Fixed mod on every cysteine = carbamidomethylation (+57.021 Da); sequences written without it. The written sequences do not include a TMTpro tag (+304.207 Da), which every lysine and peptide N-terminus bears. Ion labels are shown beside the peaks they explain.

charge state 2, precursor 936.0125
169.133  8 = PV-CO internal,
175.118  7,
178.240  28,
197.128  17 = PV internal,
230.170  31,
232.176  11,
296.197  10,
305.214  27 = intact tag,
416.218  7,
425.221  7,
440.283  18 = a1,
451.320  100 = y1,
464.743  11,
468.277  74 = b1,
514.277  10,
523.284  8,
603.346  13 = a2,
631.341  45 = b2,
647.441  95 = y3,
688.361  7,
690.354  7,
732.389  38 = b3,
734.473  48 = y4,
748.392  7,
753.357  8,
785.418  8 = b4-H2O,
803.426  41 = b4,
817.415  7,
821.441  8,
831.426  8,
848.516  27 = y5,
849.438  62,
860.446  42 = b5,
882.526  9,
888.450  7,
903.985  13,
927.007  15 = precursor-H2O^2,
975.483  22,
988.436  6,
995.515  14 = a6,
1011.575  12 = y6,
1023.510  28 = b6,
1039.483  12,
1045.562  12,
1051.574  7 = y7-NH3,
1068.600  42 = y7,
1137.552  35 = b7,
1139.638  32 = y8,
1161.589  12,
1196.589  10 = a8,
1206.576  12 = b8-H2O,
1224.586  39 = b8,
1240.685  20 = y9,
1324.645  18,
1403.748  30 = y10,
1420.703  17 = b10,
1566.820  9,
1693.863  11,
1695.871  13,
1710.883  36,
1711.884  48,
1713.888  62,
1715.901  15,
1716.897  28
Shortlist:
- YYTAGYNSPVK [high, 99%]
Calculated monoisotopic mass: 1870.0122 Da
Matched intensity: 61%
Bond coverage: 9 of 10
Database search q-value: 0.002
Observed mass: 1870.010 Da
Specificity: one end was not made by the enzyme
Order not fixed by the main ion series: P9-V10

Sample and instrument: The sample was taken from Homo sapiens. Peptides were generated by digestion with trypsin. Data were collected with HCD fragmentation on Orbitrap Fusion Lumos.